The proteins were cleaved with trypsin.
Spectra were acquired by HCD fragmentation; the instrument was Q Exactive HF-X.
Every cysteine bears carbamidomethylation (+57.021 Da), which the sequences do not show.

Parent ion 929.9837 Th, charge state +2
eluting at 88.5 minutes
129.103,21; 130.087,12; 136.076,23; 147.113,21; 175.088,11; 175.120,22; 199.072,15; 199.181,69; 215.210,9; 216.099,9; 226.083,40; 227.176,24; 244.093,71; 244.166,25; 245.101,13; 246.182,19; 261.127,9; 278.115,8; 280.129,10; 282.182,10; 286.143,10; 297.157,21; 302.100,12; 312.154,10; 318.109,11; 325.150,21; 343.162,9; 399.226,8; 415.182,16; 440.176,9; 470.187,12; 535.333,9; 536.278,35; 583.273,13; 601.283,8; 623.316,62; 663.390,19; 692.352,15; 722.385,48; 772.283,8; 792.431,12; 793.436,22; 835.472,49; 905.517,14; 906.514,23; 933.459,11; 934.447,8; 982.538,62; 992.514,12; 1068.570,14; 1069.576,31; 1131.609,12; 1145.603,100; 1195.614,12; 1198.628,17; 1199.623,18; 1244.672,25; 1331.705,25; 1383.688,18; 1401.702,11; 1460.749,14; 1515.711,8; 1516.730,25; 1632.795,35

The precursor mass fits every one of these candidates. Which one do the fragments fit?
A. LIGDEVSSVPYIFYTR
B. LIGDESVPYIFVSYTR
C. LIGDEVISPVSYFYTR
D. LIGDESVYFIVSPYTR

D
Series b and y, matched ions: 7 for A, 8 for B, 6 for C and 12 for D.

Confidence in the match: 99%
Labelled peaks:
y1: 175.120
y5: 623.316
y6: 722.385
y7: 835.472
y8: 982.538
y9: 1145.603
y10: 1244.672
y11: 1331.705
y12: 1460.749
y14: 1632.795
b2: 227.176
b4: 399.226
a2: 199.181
int IGD: 286.143
int GDE: 302.100
int IGDE: 415.182
Imm-Y: 136.076